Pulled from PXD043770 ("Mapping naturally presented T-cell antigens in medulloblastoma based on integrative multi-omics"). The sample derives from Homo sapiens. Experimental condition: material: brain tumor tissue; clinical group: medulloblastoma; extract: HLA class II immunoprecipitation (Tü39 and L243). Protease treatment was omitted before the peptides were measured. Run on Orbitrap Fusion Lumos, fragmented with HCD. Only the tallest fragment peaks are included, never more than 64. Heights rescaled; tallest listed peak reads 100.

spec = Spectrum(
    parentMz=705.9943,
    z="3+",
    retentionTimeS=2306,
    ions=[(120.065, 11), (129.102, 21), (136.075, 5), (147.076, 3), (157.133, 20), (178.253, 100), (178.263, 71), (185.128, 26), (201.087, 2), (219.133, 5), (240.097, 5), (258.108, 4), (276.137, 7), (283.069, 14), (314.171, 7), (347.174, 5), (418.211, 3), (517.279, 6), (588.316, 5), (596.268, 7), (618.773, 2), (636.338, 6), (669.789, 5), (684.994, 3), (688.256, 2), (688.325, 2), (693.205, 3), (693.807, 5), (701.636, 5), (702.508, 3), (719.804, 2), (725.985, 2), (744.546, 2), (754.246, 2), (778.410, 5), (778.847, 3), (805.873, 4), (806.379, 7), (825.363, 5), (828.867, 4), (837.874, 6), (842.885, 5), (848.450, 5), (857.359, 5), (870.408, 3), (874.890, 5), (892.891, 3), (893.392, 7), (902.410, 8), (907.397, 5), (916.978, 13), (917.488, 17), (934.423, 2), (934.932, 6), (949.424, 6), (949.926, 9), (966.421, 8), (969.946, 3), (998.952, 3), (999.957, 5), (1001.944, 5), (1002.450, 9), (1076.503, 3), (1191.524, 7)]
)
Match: LAEQAERYDDM[Oxidation]ASAMKAVT
Probability correct: 0.90
Alternative assignments: LAEQAERYDDMASAM[Oxidation]KAVT - 0.10
The doubt is over which residue is modified.
Modified residues: oxidation on M11; Precursor mass error: -0.1 ppm; Backbone bonds with an ion: 9 of 18; Source protein: 14-3-3 protein eta (YWHAH, Q04917); Residues: 13-31; Species: Homo sapiens; Measured neutral mass: 2114.961 Da; Residues the ladder does not order: A5-D9, A12-A17
Marked peaks for the first candidate:
* 185.128 = b2
* 157.133 = a2
* 120.065 = y1
* 949.926 = b17²⁺+i
* 1002.450 = y18²⁺+i
* 966.421 = y17²⁺
* 314.171 = b3
* 806.379 = y15-CH4SO²⁺+i
* 1191.524 = b10
* 893.392 = y16-NH3²⁺
* 596.268 = b10²⁺
* 949.424 = b17²⁺
* 837.874 = y15²⁺
* 219.133 = y2
* 669.789 = b11²⁺
* 1001.944 = y18²⁺
* 136.075 = immonium Y
* 778.410 = y8
* 805.873 = y15-CH4SO²⁺
* 828.867 = y15-H2O²⁺
* 1076.503 = b9
* 892.891 = y16-H2O²⁺
* 998.952 = b18²⁺
* 418.211 = int(SAMK)
* 969.946 = y18-CH4SO²⁺
* 934.423 = y17-CH4SO²⁺